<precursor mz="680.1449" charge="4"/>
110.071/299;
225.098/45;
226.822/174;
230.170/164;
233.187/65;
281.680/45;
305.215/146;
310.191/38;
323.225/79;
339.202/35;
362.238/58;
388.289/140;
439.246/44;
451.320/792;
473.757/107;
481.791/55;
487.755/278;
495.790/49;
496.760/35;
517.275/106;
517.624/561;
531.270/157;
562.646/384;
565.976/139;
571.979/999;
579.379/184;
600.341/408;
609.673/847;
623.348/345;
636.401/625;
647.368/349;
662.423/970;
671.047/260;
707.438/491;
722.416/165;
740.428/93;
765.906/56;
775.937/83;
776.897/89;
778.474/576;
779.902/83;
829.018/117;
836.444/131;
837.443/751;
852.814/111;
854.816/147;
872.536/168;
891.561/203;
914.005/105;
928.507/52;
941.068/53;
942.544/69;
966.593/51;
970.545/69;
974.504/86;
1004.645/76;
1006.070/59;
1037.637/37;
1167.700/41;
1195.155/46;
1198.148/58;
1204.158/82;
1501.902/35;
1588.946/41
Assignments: 110.071 -> H immonium, 225.098 -> internal HS, 281.680 -> y2-NH3 2+, 305.215 -> intact tag, 310.191 -> y3-NH3 2+, 362.238 -> b1, 451.320 -> y1, 487.755 -> b6 2+, 517.624 -> b9 3+, 531.270 -> b7 2+, 571.979 -> b10 3+, 579.379 -> y2, 609.673 -> b11 3+, 623.348 -> b3, 636.401 -> y3, 647.368 -> b12 3+, 671.047 -> b13 3+, 707.438 -> y4, 722.416 -> b4, 740.428 -> internal SGK[+304.2071]Y, 775.937 -> b9 2+, 778.474 -> y5, 829.018 -> y10 2+, 837.443 -> b5, 872.536 -> y11 2+, 891.561 -> y6, 914.005 -> b11 2+, 941.068 -> y12 2+, 970.545 -> b12 2+, 974.504 -> b6, 1004.645 -> y7, 1006.070 -> b13 2+, 1167.700 -> y8
Putative peptide: [+304.2071]-GFNVDHSGK[+304.2071]YLIAAGQK[+304.2071]
Match confidence: 99%
Modifications: a TMTpro tag on the N-terminus, a TMTpro tag on K9 and a TMTpro tag on K17 | Calculated monoisotopic mass: 2716.5482 Da | Precursor neutral mass: 2716.550 Da | Order not shown by the fragments: F2-N3, G8-K9

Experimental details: The proteins had been digested by trypsin. MS/MS acquired on Orbitrap Fusion Lumos.